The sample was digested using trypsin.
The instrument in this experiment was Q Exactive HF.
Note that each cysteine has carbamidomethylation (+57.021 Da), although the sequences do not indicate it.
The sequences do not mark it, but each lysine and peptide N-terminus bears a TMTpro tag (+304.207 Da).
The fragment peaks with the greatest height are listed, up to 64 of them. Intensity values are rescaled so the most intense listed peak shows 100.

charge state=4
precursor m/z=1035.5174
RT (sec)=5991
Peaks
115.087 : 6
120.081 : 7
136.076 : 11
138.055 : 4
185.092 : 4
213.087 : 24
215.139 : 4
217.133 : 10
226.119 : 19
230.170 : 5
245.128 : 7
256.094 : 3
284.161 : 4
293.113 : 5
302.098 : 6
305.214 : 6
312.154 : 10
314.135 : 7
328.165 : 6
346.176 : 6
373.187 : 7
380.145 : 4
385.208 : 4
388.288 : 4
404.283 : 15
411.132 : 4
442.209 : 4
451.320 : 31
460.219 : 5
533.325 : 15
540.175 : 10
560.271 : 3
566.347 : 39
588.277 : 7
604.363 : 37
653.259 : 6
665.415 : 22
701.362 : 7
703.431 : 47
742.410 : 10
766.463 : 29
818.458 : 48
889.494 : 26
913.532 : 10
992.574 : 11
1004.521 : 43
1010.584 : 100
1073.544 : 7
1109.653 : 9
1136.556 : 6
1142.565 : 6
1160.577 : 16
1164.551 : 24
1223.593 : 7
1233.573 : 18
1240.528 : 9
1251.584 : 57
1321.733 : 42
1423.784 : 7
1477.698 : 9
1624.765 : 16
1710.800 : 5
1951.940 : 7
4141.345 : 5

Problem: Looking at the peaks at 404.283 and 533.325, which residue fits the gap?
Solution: Gap: 129.042 | Match: glutamate (E) | Residue mass: 129.043

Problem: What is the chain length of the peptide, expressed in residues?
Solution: Peptide length = 31 residues.

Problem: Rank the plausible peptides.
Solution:
1. VEAVDADCSPQFSQICSYEILTPDVPFTVDK (confidence 0.99)

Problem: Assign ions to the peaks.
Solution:
1010.584,y6
1251.584,b9
818.458,b5
703.431,b4
1004.521,b7
1321.733,y9
566.347,y2
604.363,b3
451.320,y1
766.463,y4
889.494,b6
213.087,int(PD)
1164.551,b8
665.415,y3
226.119,int(PQ)
1233.573,b9-H2O
404.283,b1
533.325,b2
136.076,imm Y
992.574,y6-H2O
913.532,y5
217.133,int(PF-CO)
540.175,int(CSYE)
312.154,int(PDV)
1109.653,y7
373.187,int(PQF)
588.277,int(PQFSQ)
701.362,int(PQFSQI)
120.081,imm F
245.128,int(PF)
1223.593,a9
314.135,int(TPD)
1951.940,b15
1136.556,a8
328.165,int(PFT-H2O)
346.176,int(PFT)
305.214,intact tag
302.098,int(DAD)
1710.800,b13
460.219,int(SPQF)
293.113,int(YE)
380.145,int(SYE)
185.092,int(SP)
411.132,int(CSY)
215.139,int(LT)
560.271,int(PFTVD)

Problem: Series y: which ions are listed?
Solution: y1, y2, y3, y4, y5, y6, y7 and y9.

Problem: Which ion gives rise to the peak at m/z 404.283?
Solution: m/z 404.283 is assigned as b1, that is, the first residue (V), charge 1+.